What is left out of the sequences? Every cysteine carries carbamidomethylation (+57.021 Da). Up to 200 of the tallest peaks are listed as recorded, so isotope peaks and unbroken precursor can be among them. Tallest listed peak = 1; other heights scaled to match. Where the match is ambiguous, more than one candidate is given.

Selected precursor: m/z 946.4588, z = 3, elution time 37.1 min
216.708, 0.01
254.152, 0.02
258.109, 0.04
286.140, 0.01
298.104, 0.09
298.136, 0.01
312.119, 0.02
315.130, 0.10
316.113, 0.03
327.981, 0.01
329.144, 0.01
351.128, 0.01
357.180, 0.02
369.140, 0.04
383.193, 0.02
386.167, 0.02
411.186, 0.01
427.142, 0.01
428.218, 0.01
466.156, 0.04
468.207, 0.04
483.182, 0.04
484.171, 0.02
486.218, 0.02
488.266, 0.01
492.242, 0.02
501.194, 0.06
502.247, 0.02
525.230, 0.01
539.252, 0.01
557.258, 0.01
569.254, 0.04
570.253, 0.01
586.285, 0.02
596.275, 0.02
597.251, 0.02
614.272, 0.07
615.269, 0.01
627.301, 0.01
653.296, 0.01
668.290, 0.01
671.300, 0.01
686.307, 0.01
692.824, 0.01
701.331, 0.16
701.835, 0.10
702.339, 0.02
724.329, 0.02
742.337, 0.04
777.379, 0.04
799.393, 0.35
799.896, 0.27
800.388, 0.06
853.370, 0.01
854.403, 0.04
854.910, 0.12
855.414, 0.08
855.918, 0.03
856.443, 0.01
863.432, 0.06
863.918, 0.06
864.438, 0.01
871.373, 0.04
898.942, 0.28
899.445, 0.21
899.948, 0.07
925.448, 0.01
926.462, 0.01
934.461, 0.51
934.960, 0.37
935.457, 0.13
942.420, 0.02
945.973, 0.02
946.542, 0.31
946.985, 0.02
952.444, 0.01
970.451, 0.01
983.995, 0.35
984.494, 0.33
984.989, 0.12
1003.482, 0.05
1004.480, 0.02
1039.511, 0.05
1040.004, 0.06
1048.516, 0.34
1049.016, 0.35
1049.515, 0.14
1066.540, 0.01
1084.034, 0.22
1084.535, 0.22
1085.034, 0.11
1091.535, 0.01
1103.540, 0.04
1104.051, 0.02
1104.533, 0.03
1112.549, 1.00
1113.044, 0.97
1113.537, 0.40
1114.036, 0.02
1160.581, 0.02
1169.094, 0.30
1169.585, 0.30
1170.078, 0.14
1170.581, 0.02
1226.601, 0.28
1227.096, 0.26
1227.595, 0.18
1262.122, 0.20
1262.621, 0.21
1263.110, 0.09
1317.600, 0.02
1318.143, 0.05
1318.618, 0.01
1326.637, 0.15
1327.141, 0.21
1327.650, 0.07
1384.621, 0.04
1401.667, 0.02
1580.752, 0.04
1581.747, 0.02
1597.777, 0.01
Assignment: GQEADLGAEVAAQPVPTAEPERESTER (98%)
Molecular formula: C117H189N35O47 | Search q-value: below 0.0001 | Organism: Frankia alni | Neutral mass: 2836.355 Da
Fragment annotation:
- 258.109: QE internal
- 286.140: DLG internal
- 298.104: b3-NH3
- 315.130: b3
- 316.113: EAD internal
- 329.144: QEA internal
- 357.180: ADLG internal
- 369.140: b4-NH3
- 386.167: b4
- 483.182: b5-H2O
- 484.171: b5-NH3
- 492.242: y4
- 501.194: b5
- 502.247: y8++
- 586.285: a6
- 597.251: b6-NH3
- 614.272: b6
- 653.296: b7-H2O
- 671.300: b7
- 692.824: y12-NH3++
- 701.331: y12++
- 701.835: y12++ isotope
- 702.339: y12++ 2nd isotope
- 724.329: b8-H2O
- 742.337: b8
- 777.379: y6
- 799.393: y14++
- 799.896: y14++ isotope
- 853.370: b9-H2O
- 854.910: y15-NH3++
- 855.414: y15-NH3++ isotope
- 855.918: y15-NH3++ 2nd isotope
- 863.432: y15++
- 871.373: b9
- 898.942: y16++
- 899.445: y16++ isotope
- 899.948: y16++ 2nd isotope
- 925.448: y17-H2O++
- 934.461: y17++
- 934.960: y17++ isotope
- 935.457: y17++ 2nd isotope
- 952.444: b10-H2O
- 970.451: b10
- 983.995: y18++
- 984.494: y18++ isotope
- 984.989: y18++ 2nd isotope
- 1003.482: y8
- 1004.480: y8 isotope
- 1039.511: y19-H2O++
- 1040.004: y19-H2O++ isotope
- 1048.516: y19++
- 1049.016: y19++ isotope
- 1049.515: y19++ 2nd isotope
- 1084.034: y20++
- 1084.535: y20++ isotope
- 1085.034: y20++ 2nd isotope
- 1103.540: y21-H2O++
- 1104.051: y21-H2O++ isotope
- 1112.549: y21++
- 1113.044: y21++ isotope
- 1113.537: y21++ 2nd isotope
- 1114.036: y21++ 3rd isotope
- 1160.581: y22-NH3++
- 1169.094: y22++
- 1226.601: y23++
- 1227.096: y23++ isotope
- 1227.595: y23++ 2nd isotope
- 1262.122: y24++
- 1262.621: y24++ isotope
- 1326.637: y25++
- 1327.141: y25++ isotope
- 1327.650: y25++ 2nd isotope
- 1401.667: y12
- 1580.752: y14-NH3
- 1581.747: y14-NH3 isotope
- 1597.777: y14

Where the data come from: The sample material stems from Frankia alni ACN14a. Conditions of this sample: strain: ACN14a. The digesting enzyme was trypsin. Spectra from Q Exactive.